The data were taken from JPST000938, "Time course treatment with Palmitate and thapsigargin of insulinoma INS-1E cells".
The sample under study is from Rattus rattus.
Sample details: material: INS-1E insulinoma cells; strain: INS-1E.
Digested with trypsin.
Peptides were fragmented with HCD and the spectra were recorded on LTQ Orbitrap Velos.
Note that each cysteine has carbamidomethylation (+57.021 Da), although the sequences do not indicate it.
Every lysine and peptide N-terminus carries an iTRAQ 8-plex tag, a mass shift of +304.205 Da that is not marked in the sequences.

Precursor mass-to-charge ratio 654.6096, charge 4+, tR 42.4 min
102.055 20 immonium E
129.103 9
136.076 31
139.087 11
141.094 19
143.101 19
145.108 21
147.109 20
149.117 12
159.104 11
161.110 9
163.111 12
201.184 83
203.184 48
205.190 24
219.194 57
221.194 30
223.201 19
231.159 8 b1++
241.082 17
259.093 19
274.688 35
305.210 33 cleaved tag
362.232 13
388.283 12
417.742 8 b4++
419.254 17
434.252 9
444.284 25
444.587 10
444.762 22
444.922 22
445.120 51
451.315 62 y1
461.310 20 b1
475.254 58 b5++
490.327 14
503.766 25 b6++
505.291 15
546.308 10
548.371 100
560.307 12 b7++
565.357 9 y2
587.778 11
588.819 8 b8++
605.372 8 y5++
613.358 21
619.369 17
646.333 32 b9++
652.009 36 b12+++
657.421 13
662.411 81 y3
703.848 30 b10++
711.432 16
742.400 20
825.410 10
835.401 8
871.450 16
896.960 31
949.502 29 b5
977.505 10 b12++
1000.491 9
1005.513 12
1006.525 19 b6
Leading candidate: RPFEDGLGDDKDPNK
Assignment confidence: secure, 99%
Theoretical neutral mass: 2614.4119 Da
Mass error: -1.0 ppm
Explained intensity: 34%
Cleavages seen: 11 of 14
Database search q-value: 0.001
Neutral mass: 2614.409 Da